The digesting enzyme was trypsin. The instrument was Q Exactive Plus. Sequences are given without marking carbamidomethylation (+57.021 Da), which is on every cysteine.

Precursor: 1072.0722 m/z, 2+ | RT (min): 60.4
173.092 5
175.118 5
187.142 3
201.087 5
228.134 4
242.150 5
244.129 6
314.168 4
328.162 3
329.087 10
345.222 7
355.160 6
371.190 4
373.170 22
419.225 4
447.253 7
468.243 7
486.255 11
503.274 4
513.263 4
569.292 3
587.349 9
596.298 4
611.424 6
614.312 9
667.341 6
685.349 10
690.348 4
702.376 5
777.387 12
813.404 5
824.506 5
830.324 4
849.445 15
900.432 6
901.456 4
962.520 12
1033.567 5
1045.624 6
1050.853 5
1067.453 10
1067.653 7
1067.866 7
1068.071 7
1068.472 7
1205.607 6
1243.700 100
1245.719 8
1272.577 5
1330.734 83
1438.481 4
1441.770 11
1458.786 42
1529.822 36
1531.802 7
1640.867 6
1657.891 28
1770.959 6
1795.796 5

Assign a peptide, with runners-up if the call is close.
{"TAAELQAQSPLALFDELGLR": "secure"}

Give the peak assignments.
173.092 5 b2
175.118 5 y1
187.142 3 unassigned
201.087 5 internal AE
228.134 4 unassigned
242.150 5 internal LQ
244.129 6 b3
314.168 4 internal AEL
328.162 3 internal QAQ
329.087 10 unassigned
345.222 7 y3
355.160 6 b4-H2O
371.190 4 internal ELQ
373.170 22 b4
419.225 4 unassigned
447.253 7 unassigned
468.243 7 b5-H2O
486.255 11 b5
503.274 4 unassigned
513.263 4 unassigned
569.292 3 unassigned
587.349 9 y5
596.298 4 b6-H2O
611.424 6 unassigned
614.312 9 b6
667.341 6 b7-H2O
685.349 10 b7
690.348 4 unassigned
702.376 5 y6
777.387 12 unassigned
813.404 5 b8
824.506 5 unassigned
830.324 4 unassigned
849.445 15 y7
900.432 6 b9
901.456 4 unassigned
962.520 12 y8
1033.567 5 y9
1045.624 6 unassigned
1050.853 5 unassigned
1067.453 10 unassigned
1067.653 7 unassigned
1067.866 7 unassigned
1068.071 7 unassigned
1068.472 7 unassigned
1205.607 6 unassigned
1243.700 100 y11
1245.719 8 unassigned
1272.577 5 unassigned
1330.734 83 y12
1438.481 4 unassigned
1441.770 11 b14
1458.786 42 y13
1529.822 36 y14
1531.802 7 unassigned
1640.867 6 y15-NH3
1657.891 28 y15
1770.959 6 y16
1795.796 5 unassigned

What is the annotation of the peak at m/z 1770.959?
The ion y16 accounts for m/z 1770.959: the last 16 residues (LQAQSPLALFDELGLR), charge 1+.